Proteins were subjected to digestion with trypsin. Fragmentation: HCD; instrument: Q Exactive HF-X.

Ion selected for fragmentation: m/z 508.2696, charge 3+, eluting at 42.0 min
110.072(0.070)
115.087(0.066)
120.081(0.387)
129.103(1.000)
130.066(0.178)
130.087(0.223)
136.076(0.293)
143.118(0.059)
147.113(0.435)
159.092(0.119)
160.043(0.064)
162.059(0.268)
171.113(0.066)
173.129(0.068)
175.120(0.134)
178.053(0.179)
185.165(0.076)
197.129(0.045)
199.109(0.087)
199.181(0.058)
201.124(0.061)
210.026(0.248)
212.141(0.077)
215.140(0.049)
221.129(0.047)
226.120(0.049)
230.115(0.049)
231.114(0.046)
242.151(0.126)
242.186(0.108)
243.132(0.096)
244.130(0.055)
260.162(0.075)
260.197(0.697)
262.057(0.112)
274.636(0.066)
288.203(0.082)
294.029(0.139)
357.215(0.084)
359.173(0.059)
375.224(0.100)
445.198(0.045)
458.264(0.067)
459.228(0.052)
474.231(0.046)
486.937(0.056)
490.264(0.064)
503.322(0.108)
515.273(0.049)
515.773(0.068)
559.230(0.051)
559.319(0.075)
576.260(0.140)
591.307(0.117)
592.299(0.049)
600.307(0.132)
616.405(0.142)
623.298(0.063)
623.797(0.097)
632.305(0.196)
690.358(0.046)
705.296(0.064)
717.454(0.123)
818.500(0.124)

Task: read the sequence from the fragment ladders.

Precursor m/z = 508.2696, charge = 3+, neutral mass = 1521.787 Da.

Starting from water plus a proton (19.018), the y series reads from the C-terminus:
y1 147.113: +128.095 = K
y2 260.197: +113.084 = L/I
y3 375.224: +115.027 = D
y4 503.322: +128.098 = K
y5 616.405: +113.083 = L/I
y6 717.454: +101.049 = T
y7 818.500: +101.046 = T
Whole peptide (MH+) minus the last y ion: 704.29 = a gap of unknown composition

For the b series, read from the N-terminus and start from a proton (1.007):
b(n) 576.260: +575.253 = a gap of unknown composition
b(n) 705.296: +129.036 = E

The steps fix (575.253 Da)ETTLKDLK, where a mass stands for residues that they leave open. Read L as L or I.

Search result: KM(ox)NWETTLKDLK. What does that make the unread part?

- KM(ox)NW: calculated 575.253, observed 575.253
Whole peptide: calculated 1521.786 Da, measured 1521.787.

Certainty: 0.99
Fragment ions:
| m/z | ion |
|---|---|
| 129.103 | y1-H2O |
| 130.087 | y1-NH3 |
| 147.113 | y1 |
| 159.092 | imm W |
| 212.141 | b2-CH4SO |
| 242.186 | y2-H2O |
| 260.197 | y2 |
| 357.215 | y3-H2O |
| 375.224 | y3 |
| 445.198 | b7-H2O++ |
| 458.264 | int(TLKD) |
| 486.937 | parent-CH4SO+++ |
| 503.322 | y4 |
| 559.230 | b4-NH3 |
| 576.260 | b4 |
| 616.405 | y5 |
| 623.298 | b10-H2O++ |
| 623.797 | b10-NH3++ |
| 632.305 | b10++ |
| 705.296 | b5 |
| 717.454 | y6 |
| 818.500 | y7 |